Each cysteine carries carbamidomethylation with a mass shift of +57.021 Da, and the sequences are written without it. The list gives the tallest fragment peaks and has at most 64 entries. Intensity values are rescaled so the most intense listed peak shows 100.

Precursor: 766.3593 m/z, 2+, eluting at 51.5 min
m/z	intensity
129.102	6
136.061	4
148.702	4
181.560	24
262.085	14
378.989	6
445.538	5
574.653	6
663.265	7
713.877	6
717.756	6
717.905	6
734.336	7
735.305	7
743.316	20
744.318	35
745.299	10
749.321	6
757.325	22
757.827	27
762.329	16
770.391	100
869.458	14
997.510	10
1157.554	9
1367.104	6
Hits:
#1 TCLCQVPQNAANR, very likely
Modified residues: only the fixed ones
Formula: C60H102N22O21S2
Calculated monoisotopic mass: 1530.7031 Da
Explained intensity: 58%
Cleavages seen: 5 of 12
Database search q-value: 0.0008
Neutral mass: 1530.704 Da
Order not shown by the fragments: T1-C2, P7-R13
Annotated peaks: 770.391 is y7; 869.458 is y8; 997.510 is y9; 1157.554 is y10; 262.085 is b2; 663.265 is b5; 762.329 is b6; 744.318 is b6-H2O; 745.299 is b6-NH3; 734.336 is a6

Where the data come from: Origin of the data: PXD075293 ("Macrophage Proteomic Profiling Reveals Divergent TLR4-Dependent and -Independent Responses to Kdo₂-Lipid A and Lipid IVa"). Source species: Mus musculus. Conditions of this sample: strain: immortalized bone-marrow-derived macrophages (iBMDM); material: cells; genotype: wild type; treatment: Pam3CSK4 priming then transfected Kdo2-lipid A (double stimulation); time: 6 h priming then 24 h transfection. The proteins underwent trypsin digestion. Acquisition: HCD on LTQ Orbitrap Elite.